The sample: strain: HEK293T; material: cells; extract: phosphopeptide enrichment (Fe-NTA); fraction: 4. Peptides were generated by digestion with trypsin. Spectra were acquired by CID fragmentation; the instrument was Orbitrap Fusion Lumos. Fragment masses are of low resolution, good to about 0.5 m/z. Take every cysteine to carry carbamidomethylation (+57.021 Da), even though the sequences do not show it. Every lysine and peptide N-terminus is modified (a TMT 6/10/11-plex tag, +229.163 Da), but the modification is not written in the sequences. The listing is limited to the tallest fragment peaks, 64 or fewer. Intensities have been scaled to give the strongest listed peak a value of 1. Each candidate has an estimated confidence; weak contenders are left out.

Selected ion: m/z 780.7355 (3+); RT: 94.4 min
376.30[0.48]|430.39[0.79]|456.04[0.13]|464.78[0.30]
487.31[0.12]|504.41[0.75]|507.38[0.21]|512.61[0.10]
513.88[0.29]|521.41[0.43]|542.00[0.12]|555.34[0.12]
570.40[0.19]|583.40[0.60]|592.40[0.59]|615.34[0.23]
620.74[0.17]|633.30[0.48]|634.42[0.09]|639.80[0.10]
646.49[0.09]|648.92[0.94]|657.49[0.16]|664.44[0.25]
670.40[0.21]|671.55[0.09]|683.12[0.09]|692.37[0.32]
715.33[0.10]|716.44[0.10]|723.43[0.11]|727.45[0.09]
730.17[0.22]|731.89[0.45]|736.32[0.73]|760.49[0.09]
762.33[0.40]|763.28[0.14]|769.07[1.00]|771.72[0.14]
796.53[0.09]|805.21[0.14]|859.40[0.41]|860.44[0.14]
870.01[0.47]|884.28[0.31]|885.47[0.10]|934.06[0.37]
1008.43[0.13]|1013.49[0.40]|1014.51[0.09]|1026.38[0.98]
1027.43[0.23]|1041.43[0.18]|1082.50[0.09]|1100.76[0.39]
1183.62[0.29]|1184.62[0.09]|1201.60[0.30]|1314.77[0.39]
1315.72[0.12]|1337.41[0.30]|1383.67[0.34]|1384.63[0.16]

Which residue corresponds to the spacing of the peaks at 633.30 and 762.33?
The gap comes to 129.03. The residue that fits is glutamate (E), residue mass 129.04.

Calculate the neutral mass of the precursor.
2339.185 Da, which is the difference m/z − 1.00728 multiplied by 3.

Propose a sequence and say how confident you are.
LLVDVDESTLS[Phospho]PEEQK
Est. probability: 0.99

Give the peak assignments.
376.30 y1; 430.39 y5 2+; 487.31 y2-NH3; 504.41 y2; 507.38 b7 2+; 513.88 y6 2+; 521.41 y7-H3PO4 2+; 542.00 b8-H2O 2+; 555.34 b3; 570.40 y7 2+; 592.40 b9-H2O 2+; 615.34 y3-H2O or y9-H3PO4 2+; 620.74 y8 2+; 633.30 y3; 634.42 y3 13C; 648.92 b10-H2O 2+; 664.44 y9 2+; 670.40 b4; 671.55 b4 13C; 692.37 b11-H3PO4 2+; 762.33 y4; 763.28 y4 13C; 859.40 y5; 860.44 y5 13C; 870.01 b14-H3PO4 2+; 884.28 b6 or y13-H2O 2+; 934.06 b15-H3PO4 2+ or y14-H2O 2+; 1008.43 y6-H2O; 1013.49 b7; 1014.51 b7 13C; 1026.38 y6; 1027.43 y6 13C; 1041.43 y7-H3PO4; 1082.50 b8-H2O; 1183.62 b9-H2O; 1184.62 b9-H2O 13C; 1201.60 b9; 1314.77 b10; 1315.72 b10 13C; 1383.67 b11-H3PO4; 1384.63 b11-H3PO4 13C

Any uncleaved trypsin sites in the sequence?
None were missed.

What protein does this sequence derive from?
Splicing factor 3B subunit 1 (SF3B1, O75533), residues 478 to 493.

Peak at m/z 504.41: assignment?
The peak at m/z 504.41 is the ion y2, which here means the last 2 residues (QK), charge 1+.